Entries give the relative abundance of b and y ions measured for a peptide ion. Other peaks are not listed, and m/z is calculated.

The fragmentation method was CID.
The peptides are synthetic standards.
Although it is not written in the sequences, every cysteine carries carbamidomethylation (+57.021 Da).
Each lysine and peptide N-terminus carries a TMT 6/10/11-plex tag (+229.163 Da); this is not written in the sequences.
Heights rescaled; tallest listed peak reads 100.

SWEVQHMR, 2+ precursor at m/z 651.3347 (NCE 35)
286.142	5	y4^2
306.159	10	y2
317.202	22	b1
335.676	5	y5^2
400.198	6	y6^2
443.218	16	y3
493.237	5	y7^2
498.759	58	b6^2
503.282	16	b2
564.279	27	b7^2
571.277	23	y4
632.324	100	b3
670.345	76	y5
731.393	40	b4
799.388	25	y6
859.451	95	b5
985.467	46	y7
996.510	40	b6
1127.551	42	b7

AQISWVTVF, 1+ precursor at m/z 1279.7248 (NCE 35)
429.266	25	b2
542.350	33	b3
629.382	42	b4
815.461	58	b5
914.530	100	b6
1015.577	58	b7
1114.646	71	b8

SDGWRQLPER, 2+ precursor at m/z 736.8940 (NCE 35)
317.202	4	b1
401.214	9	y3
416.219	2	b5^2
432.229	57	b2
480.248	1	b6^2
489.251	2	b3
492.772	6	y7^2
514.298	7	y4
521.283	100	y8^2
536.790	3	b7^2
578.797	7	y9^2
585.317	3	b8^2
642.357	17	y5
649.838	43	b9^2
675.330	6	b4
831.431	5	b5
959.490	2	b6
1041.559	47	y8
1072.574	8	b7
1169.626	2	b8
1298.669	37	b9

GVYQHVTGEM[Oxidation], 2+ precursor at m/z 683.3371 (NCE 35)
287.192	2	b1
295.096	3	y2
352.117	5	y3
386.260	6	b2
407.724	32	b5^2
409.179	2	y7^2
453.165	28	y4
457.258	30	b6^2
490.711	1	y8^2
507.782	30	b7^2
536.293	17	b8^2
540.245	2	y9^2
549.323	8	b3
552.233	10	y5
600.814	100	b9^2
677.382	10	b4
689.292	1	y6
814.441	29	b5
913.509	60	b6
980.414	2	y8
1014.557	16	b7
1071.578	3	b8
1200.621	2	b9

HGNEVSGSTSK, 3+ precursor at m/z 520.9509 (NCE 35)
232.158	6	y2^2
269.650	6	b3^2
282.681	6	y3^2
334.172	31	b4^2
367.229	6	b1
376.276	43	y1
383.706	80	b5^2
398.224	11	y6^2
424.251	11	b2
427.222	51	b6^2
447.758	9	y7^2
455.733	37	b7^2
463.308	94	y2
499.249	100	b8^2
512.280	63	y8^2
549.773	46	b9^2
564.355	43	y3
569.301	3	y9^2
593.289	26	b10^2
597.812	3	y10^2
651.387	20	y4
667.336	9	b4
708.409	23	y5
766.405	20	b5
795.441	26	y6
853.437	6	b6
910.458	6	b7

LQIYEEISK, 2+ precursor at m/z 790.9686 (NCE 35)
343.254	37	b1
376.276	33	y1
463.308	51	y2
471.313	83	b2
576.392	52	y3
584.397	56	b3
619.845	10	y8^2
705.434	45	y4
747.460	52	b4
834.477	45	y5
876.503	43	b5
997.540	100	y6
1005.545	54	b6
1110.624	51	y7
1118.630	38	b7
1205.661	20	b8
1238.683	51	y8

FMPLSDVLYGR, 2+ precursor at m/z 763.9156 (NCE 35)
377.239	44	b1
395.204	3	y3
508.288	53	y4
575.800	1	y10^2
605.332	2	b3
607.356	100	y5
718.416	7	b4
722.383	5	y6
805.448	4	b5
809.415	6	y7
920.475	86	b6
922.499	4	y8
1019.543	96	b7
1132.627	16	b8
1150.593	33	y10
1295.691	4	b9
1352.712	6	b10

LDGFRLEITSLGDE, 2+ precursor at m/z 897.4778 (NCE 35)
343.254	2	b1
433.193	1	y4
458.281	17	b2
515.303	1	b3
530.803	4	b7^2
587.345	3	b8^2
621.273	1	y6
637.869	2	b9^2
640.330	2	y11^2
662.371	2	b4
681.385	7	b10^2
737.927	11	b11^2
766.438	11	b12^2
818.472	4	b5
823.951	100	b13^2
1060.599	4	b7
1132.584	2	y10
1173.683	3	b8
1274.731	2	b9
1336.674	14	y12
1361.763	1	b10
1451.701	2	y13

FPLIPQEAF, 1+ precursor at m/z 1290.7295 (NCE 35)
377.239	7	b1
474.291	4	b2
587.375	29	b3
591.277	16	y5
700.460	100	b4
704.361	2	y6
914.498	20	y8
925.571	4	b6
1054.613	16	b7
1125.651	17	b8

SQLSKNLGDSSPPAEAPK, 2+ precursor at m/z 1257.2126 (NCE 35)
376.276	7	y1
445.261	2	b2
473.328	58	y2
544.366	25	y3
558.345	3	b3
645.377	3	b4
673.408	7	y4
701.409	10	b9^2
744.445	6	y5
788.441	4	b11^2
836.967	2	b12^2
841.498	11	y6
921.012	5	b14^2
935.028	2	y14^2
938.551	72	y7
978.544	5	y15^2
985.533	15	b15^2
1002.635	9	b5
1021.052	4	b16^2
1025.583	8	y8
1035.086	4	y16^2
1069.578	3	b17^2
1099.115	1	y17^2
1112.615	77	y9
1116.678	18	b6
1227.642	5	y10
1229.762	17	b7
1284.663	8	y11
1286.783	11	b8
1397.747	5	y12
1401.810	100	b9
1488.842	9	b10
1511.790	5	y13
1575.874	36	b11
1672.927	2	b12
1841.017	4	b14
1869.048	2	y14
1956.080	2	y15
1970.059	16	b15

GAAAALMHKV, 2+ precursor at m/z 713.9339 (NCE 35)
287.192	5	b1
358.229	10	b2
429.266	16	b3
475.344	24	y2
476.765	10	b8^2
499.805	2	y7^2
500.303	19	b4
535.323	1	y8^2
571.340	30	b5
612.403	32	y3
655.394	100	b9^2
684.424	41	b6
743.444	23	y4
815.465	23	b7
856.528	15	y5
927.565	16	y6
952.524	15	b8
998.602	12	y7
1069.639	7	y8
1140.676	3	y9

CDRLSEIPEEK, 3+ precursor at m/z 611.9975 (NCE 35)
317.684	1	y3^2
331.168	7	b3^2
366.210	30	y4^2
376.276	18	y1
387.710	2	b4^2
390.201	3	b1
422.753	4	y5^2
431.226	7	b5^2
487.274	9	y6^2
495.747	77	b6^2
505.318	53	y2
530.790	2	y7^2
552.289	34	b7^2
587.332	2	y8^2
600.816	12	b8^2
634.361	15	y3
665.382	62	y9^2
722.896	5	y10^2
729.858	22	b10^2
731.414	100	y4
844.498	21	y5
861.445	1	b5
973.540	13	y6
990.488	13	b6
1060.572	2	y7
1103.572	17	b7
1173.656	3	y8
1329.758	1	y9

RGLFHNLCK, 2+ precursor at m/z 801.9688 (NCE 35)
376.276	51	y1
386.271	47	b1
420.756	3	b5^2
443.293	7	b2
477.777	8	b6^2
534.319	7	b7^2
536.306	70	y2
556.377	16	b3
609.337	5	y8^2
614.335	12	b8^2
649.390	50	y3
703.445	39	b4
763.433	68	y4
840.504	33	b5
900.492	59	y5
954.547	30	b6
1047.561	30	y6
1067.631	29	b7
1160.645	8	y7
1217.666	100	y8
1227.662	26	b8